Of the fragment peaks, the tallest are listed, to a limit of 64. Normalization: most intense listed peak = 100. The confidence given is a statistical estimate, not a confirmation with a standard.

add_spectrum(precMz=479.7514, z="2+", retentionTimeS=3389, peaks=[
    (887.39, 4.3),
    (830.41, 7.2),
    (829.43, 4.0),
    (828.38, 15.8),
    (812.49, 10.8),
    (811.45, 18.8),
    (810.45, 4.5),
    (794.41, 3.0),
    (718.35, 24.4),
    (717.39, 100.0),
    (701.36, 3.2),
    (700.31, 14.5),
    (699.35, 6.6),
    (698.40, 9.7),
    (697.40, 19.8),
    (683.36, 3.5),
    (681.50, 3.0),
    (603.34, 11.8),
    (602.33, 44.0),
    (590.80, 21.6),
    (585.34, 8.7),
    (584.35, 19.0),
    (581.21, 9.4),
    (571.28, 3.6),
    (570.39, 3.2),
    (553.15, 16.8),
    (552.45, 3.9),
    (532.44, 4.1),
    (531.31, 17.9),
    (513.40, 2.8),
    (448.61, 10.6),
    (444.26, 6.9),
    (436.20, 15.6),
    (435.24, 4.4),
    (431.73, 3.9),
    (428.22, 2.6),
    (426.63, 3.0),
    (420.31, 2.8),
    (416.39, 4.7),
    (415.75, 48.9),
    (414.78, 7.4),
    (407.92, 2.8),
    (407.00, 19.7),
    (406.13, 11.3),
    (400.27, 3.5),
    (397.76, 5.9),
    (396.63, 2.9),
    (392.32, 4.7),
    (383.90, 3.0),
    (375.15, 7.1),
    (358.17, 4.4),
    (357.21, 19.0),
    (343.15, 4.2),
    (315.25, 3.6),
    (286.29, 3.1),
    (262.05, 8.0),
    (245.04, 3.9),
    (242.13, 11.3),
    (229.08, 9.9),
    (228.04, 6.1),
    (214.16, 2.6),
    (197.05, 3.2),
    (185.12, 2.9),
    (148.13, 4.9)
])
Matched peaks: 148.13 [y1 +E], 262.05 [y2 +N], 375.15 [y3 +L], 531.31 [y4 +R], 602.33 [y5 +A], 717.39 [y6 +D], 830.41 [y7 +I], 415.75 [y7^2], 887.39 [y8 +G], 444.26 [y8^2], 242.13 [b3 +AGI], 357.21 [b4 +D], 428.22 [b5 +A], 584.35 [b6 +R], 697.40 [b7 +L], 811.45 [b8 +N], 245.04 [y2-17], 700.31 [y6-17], 794.41 [b8-17], 214.16 [a3], 400.27 [a5], 532.44 [y4 M+1], 603.34 [y5 M+1], 698.40 [b7 M+1], 701.36 [y6-17 M+1], 718.35 [y6 M+1], 812.49 [b8 M+1]
Assignment: AGIDARLNE, very strong
Modifications: none | Calculated monoisotopic mass: 957.4880 Da | Error: +0.3 ppm | Source protein: Methionine aminopeptidase 2 (fma2, O60085) | Protein positions: 239-247 | Protein's organism: Schizosaccharomyces pombe | Precursor neutral mass: 957.488 Da

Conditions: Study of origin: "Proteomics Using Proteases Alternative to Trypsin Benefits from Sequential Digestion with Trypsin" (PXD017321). Taxonomy: Schizosaccharomyces pombe OY26. The sample: strain: oy26; material: whole cell lysate; extract: in-gel digest with GluC. Proteins were proteolysed with Glu-C. Instrument: LTQ Orbitrap Elite, CID. Fragment m/z values are accurate only to about 0.5.